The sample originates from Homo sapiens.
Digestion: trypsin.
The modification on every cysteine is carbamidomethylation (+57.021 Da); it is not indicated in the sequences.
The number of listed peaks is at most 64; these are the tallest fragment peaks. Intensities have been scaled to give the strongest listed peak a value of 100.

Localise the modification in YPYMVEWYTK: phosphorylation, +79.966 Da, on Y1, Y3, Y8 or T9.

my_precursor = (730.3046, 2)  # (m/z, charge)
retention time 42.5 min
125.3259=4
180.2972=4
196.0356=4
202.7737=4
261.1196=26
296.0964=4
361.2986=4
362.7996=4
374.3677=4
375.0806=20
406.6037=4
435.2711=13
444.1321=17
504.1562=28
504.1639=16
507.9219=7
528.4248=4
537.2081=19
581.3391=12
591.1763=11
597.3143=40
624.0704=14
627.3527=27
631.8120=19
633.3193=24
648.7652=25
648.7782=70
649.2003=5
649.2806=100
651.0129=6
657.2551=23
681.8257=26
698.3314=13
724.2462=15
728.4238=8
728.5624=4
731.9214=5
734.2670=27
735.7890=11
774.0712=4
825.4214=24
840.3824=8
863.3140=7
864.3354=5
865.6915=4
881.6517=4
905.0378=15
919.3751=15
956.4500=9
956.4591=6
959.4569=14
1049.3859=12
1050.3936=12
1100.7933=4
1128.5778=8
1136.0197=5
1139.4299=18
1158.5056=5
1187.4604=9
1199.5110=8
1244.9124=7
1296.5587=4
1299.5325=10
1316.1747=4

b2 at 261.1196, y9(2+) at 648.7782 and y8 at 1199.5110 can be matched with the modification on Y3, but not with it on Y1. A modification at Y3 accounts for b3 at 504.1562, y4 at 597.3143 and b5 at 734.2670, whereas one at Y8 does not. On the basis of b3 at 504.1562, y4 at 597.3143 and b5 at 734.2670, the site that fits is Y3, not T9. The modification is placed on Y3, which gives YPY[+79.9663]MVEWYTK.

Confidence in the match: 99%
Marked peaks:
ion	m/z
y4	597.31
y6	825.42
y7	956.46
y8	1199.51
y9	1296.56
y9(2+)	648.78
b2	261.12
b3	504.16
b5	734.27
b6	863.31
b7	1049.39
y9(2+) isotope	649.28
b7 isotope	1050.39